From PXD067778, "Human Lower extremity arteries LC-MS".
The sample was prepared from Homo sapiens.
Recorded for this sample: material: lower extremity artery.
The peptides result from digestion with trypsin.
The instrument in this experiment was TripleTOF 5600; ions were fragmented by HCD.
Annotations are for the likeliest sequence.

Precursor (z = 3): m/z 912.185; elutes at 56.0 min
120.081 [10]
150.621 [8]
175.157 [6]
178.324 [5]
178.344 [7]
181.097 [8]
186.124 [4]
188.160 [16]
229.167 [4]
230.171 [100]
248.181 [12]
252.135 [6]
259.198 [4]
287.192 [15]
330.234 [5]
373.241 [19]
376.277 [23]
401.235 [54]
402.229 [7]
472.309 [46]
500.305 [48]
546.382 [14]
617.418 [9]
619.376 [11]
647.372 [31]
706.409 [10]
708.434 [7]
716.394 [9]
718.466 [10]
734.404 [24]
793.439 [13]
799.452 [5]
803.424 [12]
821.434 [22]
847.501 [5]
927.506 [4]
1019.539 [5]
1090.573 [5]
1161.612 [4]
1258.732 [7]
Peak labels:
- 376.277: y1
- 546.382: y3
- 617.418: y4
- 718.466: y5
- 708.434: y9++
- 287.192: b1
- 401.235: b2
- 500.305: b3
- 647.372: b4
- 734.404: b5
- 821.434: b6
- 1019.539: b8
- 1090.573: b9
- 1161.612: b10
- 716.394: b5-H2O
- 803.424: b6-H2O
- 259.198: a1
- 373.241: a2
- 472.309: a3
- 619.376: a4
- 706.409: a5
- 793.439: a6
- 799.452: int PNK[TMT6plex]ET
- 120.081: F immonium
- 230.171: whole tag
Matches: {"[TMT6plex]-GNVFSSPTAAGTPNK[TMT6plex]ETAGLK[TMT6plex]": "very strong"}
Mods: a TMT 6/10/11-plex tag on the N-terminus, a TMT 6/10/11-plex tag on K15 and a TMT 6/10/11-plex tag on K21; Molecular formula: C112[13C]12H203N28[15N]3O37; Calculated monoisotopic mass: 2733.5270 Da; Backbone bonds with an ion: 14 of 20; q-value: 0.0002; Protein match: Caldesmon (CALD1, Q05682); Location: 719-739